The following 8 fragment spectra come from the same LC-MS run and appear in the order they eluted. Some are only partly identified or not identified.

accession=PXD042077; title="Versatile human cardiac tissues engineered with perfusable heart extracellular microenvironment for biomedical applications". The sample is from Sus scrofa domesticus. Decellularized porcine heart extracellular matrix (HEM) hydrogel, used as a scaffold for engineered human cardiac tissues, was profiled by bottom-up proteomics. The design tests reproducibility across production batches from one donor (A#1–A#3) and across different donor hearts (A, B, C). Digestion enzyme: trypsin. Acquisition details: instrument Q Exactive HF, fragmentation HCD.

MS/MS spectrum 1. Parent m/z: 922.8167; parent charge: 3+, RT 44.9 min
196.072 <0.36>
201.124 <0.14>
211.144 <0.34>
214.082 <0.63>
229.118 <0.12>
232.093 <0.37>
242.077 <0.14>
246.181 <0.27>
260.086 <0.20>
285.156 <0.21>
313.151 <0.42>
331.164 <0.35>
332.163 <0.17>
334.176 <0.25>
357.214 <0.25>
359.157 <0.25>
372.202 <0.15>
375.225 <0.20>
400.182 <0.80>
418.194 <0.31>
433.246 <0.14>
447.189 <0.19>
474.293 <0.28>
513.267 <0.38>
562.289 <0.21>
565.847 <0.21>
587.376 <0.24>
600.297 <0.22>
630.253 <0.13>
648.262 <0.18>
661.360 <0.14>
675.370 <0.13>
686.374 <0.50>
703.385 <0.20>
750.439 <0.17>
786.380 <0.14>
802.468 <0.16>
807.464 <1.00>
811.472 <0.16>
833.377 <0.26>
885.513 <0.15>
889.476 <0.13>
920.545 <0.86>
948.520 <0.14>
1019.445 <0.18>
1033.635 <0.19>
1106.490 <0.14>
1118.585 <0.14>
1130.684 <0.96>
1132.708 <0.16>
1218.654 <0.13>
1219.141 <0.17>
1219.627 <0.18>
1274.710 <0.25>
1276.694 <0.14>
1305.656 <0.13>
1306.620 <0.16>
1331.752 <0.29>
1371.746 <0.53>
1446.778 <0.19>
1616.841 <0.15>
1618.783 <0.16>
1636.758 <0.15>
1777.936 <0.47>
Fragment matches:
246.181 y(2)
375.225 y(3)
474.293 y(4)
587.376 y(5)
750.439 y(6)
807.464 y(7)
920.545 y(8)
1033.635 y(9)
1130.684 y(10)
565.847 y(10)^2
1331.752 y(13)
1446.778 y(14)
1777.936 y(17)
889.476 y(17)^2
1118.585 y(21)^2
1218.654 y(23)^2
232.093 b(2)
331.164 b(3)
418.194 b(4)
1636.758 b(16)
357.214 y(3)-H2O
214.082 b(2)-H2O
313.151 b(3)-H2O
400.182 b(4)-H2O
513.267 b(5)-H2O
600.297 b(6)-H2O
786.380 b(7)-H2O
201.124 int. SL
211.144 int. PI
229.118 int. VE
332.163 int. PAY
334.176 int. IGY
372.202 int. WGK
433.246 int. GYLV
447.189 int. PAYD
Best candidate: (+57.02)-SSVSLSWGKPAYDGGSPIIGYLVEVK
Certainty: 75%

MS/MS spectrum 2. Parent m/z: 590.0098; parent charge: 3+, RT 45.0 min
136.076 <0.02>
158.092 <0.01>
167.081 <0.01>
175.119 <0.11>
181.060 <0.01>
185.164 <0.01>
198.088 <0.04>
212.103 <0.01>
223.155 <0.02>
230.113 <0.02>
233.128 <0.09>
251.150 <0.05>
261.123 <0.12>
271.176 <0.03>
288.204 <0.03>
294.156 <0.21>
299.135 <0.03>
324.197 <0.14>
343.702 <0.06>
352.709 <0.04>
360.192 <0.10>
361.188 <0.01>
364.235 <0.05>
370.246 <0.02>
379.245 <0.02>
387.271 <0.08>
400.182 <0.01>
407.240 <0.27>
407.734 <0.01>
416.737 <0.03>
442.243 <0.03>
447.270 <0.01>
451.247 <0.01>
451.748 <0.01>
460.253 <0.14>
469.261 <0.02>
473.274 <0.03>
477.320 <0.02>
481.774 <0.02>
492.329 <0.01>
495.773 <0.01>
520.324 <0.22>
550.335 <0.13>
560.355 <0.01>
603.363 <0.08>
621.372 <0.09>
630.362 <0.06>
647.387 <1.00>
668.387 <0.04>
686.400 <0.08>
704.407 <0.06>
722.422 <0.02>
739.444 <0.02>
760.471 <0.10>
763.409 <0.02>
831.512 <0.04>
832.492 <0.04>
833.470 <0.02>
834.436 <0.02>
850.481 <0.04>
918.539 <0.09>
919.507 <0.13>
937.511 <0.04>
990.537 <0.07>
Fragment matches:
175.119 y(1)
288.204 y(2)
387.271 y(3)
550.335 y(4)
647.387 y(5)
324.197 y(5)^2
760.471 y(6)
831.512 y(7)
918.539 y(8)
294.156 b(2)
407.240 b(3)
520.324 b(4)
621.372 b(5)
722.422 b(6)
850.481 b(7)
937.511 b(8)
469.261 b(8)^2
158.092 y(1)-NH3
271.176 y(2)-NH3
370.246 y(3)-NH3
630.362 y(5)-NH3
603.363 b(5)-H2O
704.407 b(6)-H2O
352.709 b(6)-H2O^2
416.737 b(7)-H2O^2
919.507 b(8)-H2O
460.253 b(8)-H2O^2
990.537 b(9)-H2O
495.773 b(9)-H2O^2
379.245 a(3)
492.329 a(4)
212.103 int. TQ-H2O
223.155 int. HL-CO
230.113 int. TQ
233.128 int. PY-CO
251.150 int. HL
261.123 int. PY
360.192 int. PYV
364.235 int. HLI
473.274 int. IPYV
136.076 imm(Y)
Best candidate: (+43.01)-IHLITTQSAIPYVLR
Certainty: 85%

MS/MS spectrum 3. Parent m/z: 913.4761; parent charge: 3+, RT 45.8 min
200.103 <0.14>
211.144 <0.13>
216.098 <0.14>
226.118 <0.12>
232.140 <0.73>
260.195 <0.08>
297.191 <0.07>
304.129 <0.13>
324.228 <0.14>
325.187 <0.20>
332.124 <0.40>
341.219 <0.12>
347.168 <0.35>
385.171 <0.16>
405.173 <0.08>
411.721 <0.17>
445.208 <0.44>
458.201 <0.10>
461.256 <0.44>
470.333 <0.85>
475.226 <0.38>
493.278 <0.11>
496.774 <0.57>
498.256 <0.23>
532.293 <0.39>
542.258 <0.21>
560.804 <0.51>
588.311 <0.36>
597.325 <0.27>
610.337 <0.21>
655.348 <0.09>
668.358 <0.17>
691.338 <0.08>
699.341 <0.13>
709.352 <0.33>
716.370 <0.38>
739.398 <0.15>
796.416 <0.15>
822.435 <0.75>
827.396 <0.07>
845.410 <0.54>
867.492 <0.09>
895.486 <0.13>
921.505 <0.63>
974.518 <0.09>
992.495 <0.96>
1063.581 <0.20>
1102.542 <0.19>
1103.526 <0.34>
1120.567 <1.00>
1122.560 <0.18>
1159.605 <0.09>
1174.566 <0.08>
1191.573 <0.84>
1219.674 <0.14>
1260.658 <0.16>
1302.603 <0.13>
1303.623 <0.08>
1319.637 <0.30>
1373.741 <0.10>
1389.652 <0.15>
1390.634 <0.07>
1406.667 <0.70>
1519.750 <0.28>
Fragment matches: no ion series assigned
Best candidate: unidentified

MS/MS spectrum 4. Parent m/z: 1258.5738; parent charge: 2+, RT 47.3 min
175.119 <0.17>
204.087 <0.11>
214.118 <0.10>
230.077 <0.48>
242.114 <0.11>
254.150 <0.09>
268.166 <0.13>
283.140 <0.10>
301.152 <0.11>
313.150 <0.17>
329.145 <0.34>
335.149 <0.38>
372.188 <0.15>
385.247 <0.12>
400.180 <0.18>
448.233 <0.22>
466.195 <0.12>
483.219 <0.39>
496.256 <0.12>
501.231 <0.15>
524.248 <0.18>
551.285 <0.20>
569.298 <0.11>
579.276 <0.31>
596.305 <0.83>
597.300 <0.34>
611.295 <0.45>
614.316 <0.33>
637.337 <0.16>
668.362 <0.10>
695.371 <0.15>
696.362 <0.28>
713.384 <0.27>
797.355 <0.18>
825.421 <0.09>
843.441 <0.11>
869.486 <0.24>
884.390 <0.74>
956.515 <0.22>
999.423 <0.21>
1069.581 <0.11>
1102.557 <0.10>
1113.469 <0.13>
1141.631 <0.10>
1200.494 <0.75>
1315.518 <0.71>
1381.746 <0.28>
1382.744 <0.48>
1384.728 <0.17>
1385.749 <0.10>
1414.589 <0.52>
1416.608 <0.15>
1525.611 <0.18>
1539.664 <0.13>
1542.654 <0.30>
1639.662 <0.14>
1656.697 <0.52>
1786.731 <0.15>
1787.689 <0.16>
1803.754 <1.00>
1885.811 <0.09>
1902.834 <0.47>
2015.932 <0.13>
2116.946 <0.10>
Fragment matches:
175.119 y(1)
335.149 y(2)
448.233 y(3)
611.295 y(4)
797.355 y(6)
884.390 y(7)
999.423 y(8)
1113.469 y(9)
1200.494 y(10)
1315.518 y(11)
1414.589 y(12)
1542.654 y(13)
1656.697 y(14)
1803.754 y(15)
1902.834 y(16)
2015.932 y(17)
2116.946 y(18)
230.077 b(2)
329.145 b(3)
400.180 b(4)
501.231 b(5)
614.316 b(6)
713.384 b(7)
1102.557 b(10)
1525.611 y(13)-NH3
1639.662 y(14)-NH3
1786.731 y(15)-NH3
1885.811 y(16)-NH3
483.219 b(5)-H2O
596.305 b(6)-H2O
695.371 b(7)-H2O
696.362 b(7)-NH3
301.152 a(3)
372.188 a(4)
214.118 int. NV
385.247 int. VATL
Best candidate: N(+0.98)NVATLVFNQVDSNDSGEYIC(+57.02)R
Certainty: 70%
Other candidates: NN(+0.98)VATLVFNQVDSNDSGEYIC(+57.02)R (prob. 30%)
Same sequence; the site is what is uncertain.

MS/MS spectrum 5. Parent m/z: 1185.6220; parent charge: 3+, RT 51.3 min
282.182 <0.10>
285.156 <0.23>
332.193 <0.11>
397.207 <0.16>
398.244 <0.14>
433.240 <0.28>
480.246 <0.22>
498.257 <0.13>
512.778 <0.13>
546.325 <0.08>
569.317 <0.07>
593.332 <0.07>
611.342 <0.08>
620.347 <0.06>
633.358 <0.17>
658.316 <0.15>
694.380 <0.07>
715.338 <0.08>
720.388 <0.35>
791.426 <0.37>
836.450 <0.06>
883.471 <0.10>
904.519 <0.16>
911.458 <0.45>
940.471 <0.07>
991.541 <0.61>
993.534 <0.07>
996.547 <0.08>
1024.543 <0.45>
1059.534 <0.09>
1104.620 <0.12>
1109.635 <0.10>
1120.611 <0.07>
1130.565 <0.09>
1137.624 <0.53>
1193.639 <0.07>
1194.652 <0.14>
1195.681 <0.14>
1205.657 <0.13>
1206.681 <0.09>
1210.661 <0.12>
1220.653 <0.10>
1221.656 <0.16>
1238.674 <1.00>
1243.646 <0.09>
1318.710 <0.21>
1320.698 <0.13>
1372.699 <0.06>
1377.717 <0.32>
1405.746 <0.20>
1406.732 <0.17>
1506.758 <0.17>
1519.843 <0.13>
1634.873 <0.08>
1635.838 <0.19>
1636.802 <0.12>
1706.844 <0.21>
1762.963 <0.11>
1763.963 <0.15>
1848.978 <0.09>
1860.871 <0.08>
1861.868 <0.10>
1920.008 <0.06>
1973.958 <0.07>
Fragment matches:
332.193 y(3)
433.240 y(4)
546.325 y(5)
633.358 y(6)
720.388 y(7)
791.426 y(8)
991.541 y(10)
1104.620 y(11)
1320.698 y(13)
1377.717 y(14)
1506.758 y(15)
1706.844 y(17)
658.316 b(5)
715.338 b(6)
911.458 b(8)
1024.543 b(9)
512.778 b(9)^2
1137.624 b(10)
569.317 b(10)^2
1238.674 b(11)
1519.843 b(14)
1634.873 b(15)
1220.653 b(11)-H2O
1221.656 b(11)-NH3
1318.710 b(12)-NH3
996.547 a(9)
1109.635 a(10)
282.182 int. PLA
397.207 int. PLAD
498.257 int. PLADT
611.342 int. PLADTI
Best candidate: (+43.01)-SLREEGPVILTPLADTIAEEGDTISLASSITNAK
Certainty: 75%

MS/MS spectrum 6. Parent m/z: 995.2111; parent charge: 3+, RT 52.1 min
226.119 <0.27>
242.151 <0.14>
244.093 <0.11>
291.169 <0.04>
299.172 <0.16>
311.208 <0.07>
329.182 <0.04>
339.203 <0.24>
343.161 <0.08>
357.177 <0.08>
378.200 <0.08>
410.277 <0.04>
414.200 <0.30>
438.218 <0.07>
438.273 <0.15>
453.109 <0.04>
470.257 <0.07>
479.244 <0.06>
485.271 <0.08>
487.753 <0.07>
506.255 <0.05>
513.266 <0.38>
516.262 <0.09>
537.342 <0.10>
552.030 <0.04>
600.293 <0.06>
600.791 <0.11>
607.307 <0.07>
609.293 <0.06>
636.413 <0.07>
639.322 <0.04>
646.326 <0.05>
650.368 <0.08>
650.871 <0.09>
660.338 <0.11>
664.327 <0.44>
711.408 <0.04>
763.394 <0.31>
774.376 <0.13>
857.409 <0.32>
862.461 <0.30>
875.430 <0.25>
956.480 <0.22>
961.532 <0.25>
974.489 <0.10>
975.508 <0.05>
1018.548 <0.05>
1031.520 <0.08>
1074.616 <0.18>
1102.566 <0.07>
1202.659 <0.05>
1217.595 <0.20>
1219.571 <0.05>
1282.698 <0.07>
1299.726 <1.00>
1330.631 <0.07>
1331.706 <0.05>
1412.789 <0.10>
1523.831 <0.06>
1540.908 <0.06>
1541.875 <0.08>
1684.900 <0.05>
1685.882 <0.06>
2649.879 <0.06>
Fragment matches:
291.169 y(3)
378.200 y(4)
506.255 y(5)
607.307 y(6)
664.327 y(7)
763.394 y(8)
862.461 y(9)
961.532 y(10)
1074.616 y(11)
1202.659 y(12)
1299.726 y(13)
650.368 y(13)^2
1412.789 y(14)
299.172 b(2)
414.200 b(3)
513.266 b(4)
660.338 b(5)
774.376 b(6)
875.430 b(7)
974.489 b(8)
1031.520 b(9)
1102.566 b(10)
1217.595 b(11)
1684.900 b(15)
646.326 y(7)-H2O
1282.698 y(13)-NH3
1523.831 y(15)-NH3
857.409 b(7)-H2O
956.480 b(8)-H2O
485.271 a(4)
226.119 int. PQ
242.151 int. IQ
244.093 int. QD
329.182 int. TVGA
339.203 int. QLP
343.161 int. QDV
357.177 int. GADI
438.273 int. PQIV
537.342 int. PQIVV
636.413 int. PQIVVV
650.871 y(13)^2 isotope
Best candidate: (+57.02)-LQDVFNTVGADIIQLPQIVVVGTQSSGK
Certainty: 75%

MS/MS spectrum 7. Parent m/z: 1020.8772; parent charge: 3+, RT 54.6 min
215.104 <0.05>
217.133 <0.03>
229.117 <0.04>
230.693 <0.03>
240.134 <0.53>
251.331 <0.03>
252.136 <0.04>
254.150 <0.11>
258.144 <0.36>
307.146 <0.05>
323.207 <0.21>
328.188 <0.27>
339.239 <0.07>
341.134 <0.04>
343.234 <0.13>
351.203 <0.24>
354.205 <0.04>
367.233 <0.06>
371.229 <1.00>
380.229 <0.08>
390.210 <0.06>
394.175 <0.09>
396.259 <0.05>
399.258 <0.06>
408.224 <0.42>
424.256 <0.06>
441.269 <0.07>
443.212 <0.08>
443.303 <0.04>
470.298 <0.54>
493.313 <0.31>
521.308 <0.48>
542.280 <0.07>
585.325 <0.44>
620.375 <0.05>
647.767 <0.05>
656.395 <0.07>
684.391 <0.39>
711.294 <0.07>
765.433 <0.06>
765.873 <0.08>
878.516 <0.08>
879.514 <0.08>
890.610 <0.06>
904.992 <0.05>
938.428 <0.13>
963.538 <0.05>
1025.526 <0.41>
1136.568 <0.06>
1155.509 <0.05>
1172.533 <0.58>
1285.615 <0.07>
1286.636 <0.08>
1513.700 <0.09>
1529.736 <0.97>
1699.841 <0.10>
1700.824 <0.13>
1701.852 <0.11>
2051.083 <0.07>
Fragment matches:
307.146 y(2)
394.175 y(3)
711.294 y(6)
938.428 y(8)
1172.533 y(10)
1285.615 y(11)
1529.736 y(13)
1699.841 y(15)
1025.526 y(19)^2
258.144 b(2)
371.229 b(3)
470.298 b(4)
585.325 b(5)
684.391 b(6)
1155.509 y(10)-NH3
240.134 b(2)-H2O
343.234 a(3)
656.395 a(6)
215.104 int. VD
229.117 int. LD
252.136 int. PGP
254.150 int. VPG
328.188 int. IVD
351.203 int. VPGP
367.233 int. PVGI
408.224 int. PGPVG
441.269 int. IIVD
443.212 int. DVLD
521.308 int. PGPVGI
Best candidate: (+43.01)-TIIVDVLDVPGPVGIPFLPHNLTTDSC(+57.02)K
Certainty: 90%

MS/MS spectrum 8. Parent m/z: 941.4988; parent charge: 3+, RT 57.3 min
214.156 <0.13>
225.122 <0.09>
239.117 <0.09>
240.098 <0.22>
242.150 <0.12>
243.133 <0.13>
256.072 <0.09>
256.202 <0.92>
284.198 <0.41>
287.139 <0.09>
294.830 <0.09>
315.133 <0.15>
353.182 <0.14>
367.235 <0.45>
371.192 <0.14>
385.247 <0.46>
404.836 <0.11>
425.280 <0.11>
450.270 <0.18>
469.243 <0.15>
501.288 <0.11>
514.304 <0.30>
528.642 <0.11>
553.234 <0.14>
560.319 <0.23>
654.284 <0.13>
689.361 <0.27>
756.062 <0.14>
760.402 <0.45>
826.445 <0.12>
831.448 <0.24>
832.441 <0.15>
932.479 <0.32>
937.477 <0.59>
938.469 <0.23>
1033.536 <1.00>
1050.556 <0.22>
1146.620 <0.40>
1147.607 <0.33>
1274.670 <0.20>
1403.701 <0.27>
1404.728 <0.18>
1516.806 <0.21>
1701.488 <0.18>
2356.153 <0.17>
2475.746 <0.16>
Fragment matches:
560.319 y(4)
689.361 y(5)
760.402 y(6)
831.448 y(7)
932.479 y(8)
1033.536 y(9)
1146.620 y(10)
1274.670 y(11)
1403.701 y(12)
1516.806 y(13)
284.198 b(2)
385.247 b(3)
937.477 b(7)
1050.556 b(8)
367.235 b(3)-H2O
514.304 b(4)-H2O
256.202 a(2)
214.156 int. QL-CO
225.122 int. LE-H2O
242.150 int. QL
243.133 int. LE
315.133 int. AEN
353.182 int. QLE-H2O
371.192 int. QLE
Best candidate: (+57.02)-IITFYNQLQQLEQITTAAENWLK
Certainty: 75%